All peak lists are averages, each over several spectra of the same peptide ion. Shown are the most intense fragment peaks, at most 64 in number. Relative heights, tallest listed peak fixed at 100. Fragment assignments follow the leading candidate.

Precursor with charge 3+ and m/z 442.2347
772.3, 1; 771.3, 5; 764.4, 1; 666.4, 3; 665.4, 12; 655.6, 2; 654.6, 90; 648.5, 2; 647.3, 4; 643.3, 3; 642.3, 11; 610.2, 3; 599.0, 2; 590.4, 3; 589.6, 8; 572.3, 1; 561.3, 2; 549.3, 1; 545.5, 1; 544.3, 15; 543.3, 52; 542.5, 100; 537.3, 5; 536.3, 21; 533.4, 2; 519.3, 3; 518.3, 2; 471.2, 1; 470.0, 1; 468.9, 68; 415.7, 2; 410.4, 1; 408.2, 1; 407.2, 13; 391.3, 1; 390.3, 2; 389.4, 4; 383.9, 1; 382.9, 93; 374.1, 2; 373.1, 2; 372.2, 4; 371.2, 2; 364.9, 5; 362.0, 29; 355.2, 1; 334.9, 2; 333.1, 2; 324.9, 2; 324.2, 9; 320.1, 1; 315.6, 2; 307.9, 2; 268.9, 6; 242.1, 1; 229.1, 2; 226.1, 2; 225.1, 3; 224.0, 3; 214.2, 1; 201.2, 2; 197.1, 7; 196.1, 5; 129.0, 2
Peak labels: 536.3: y4, 268.9: y4++, 665.4: y5 +E, 382.9: y6++ +V, 542.5: y9++ +FGD, 362.0: y9+++, 599.0: y10++ +I, 561.3: b5, 324.2: y5-H2O++, 642.3: b6-H2O, 468.9: y8++ or b8++, 537.3: y4 iso1, 643.3: b6-H2O iso1, 666.4: y5 iso1
What it could be: {"QIFGDVEFNKK": 0.99}
Calculated mass: 1323.6823 Da | Taxon: Schizosaccharomyces pombe

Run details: Derived from Schizosaccharomyces pombe. Ions fragmented via CID. Fragment m/z values are accurate only to about 0.5.